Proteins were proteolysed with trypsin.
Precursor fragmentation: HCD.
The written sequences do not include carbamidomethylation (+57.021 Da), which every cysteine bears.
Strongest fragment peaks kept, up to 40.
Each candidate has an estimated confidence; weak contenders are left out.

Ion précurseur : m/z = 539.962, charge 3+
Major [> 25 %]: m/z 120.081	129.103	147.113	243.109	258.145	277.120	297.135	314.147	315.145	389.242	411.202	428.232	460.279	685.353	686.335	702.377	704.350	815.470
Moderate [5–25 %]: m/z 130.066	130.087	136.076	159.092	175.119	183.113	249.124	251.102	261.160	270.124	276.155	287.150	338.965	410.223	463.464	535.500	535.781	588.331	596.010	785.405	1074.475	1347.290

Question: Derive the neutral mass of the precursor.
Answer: Applying (m/z − 1.00728) × 3 yields 1616.864 Da.

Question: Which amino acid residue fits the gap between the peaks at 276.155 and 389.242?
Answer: A residue mass of 113.084, that of leucine or isoleucine (L/I), matches the observed gap of 113.087.

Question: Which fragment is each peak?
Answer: 702.377 y(6), 120.081 Imm-F, 243.109 internal-NQ, 258.145 y(2)-18, 147.113 y(1), 704.350 b(5), 428.232 b(3), 685.353 y(6)-17, 315.145 b(2), 686.335 b(5)-18, 815.470 y(7), 277.120 internal-FE, 314.147 internal-NQA, 297.135 b(2)-18, 389.242 y(3), 460.279 y(4), 129.103 y(1)-18, 411.202 b(3)-17, 785.405 b(6)-18, 410.223 b(3)-18, 588.331 y(5), 130.087 y(1)-17, 159.092 Imm-W, 287.150 a(2), 276.155 y(2), 249.124 internal-FE-28, 130.066 y(2)-17(2+), 261.160 internal-LF

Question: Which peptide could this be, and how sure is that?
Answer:
* QWLFEVLNQALEK - almost certain, 99%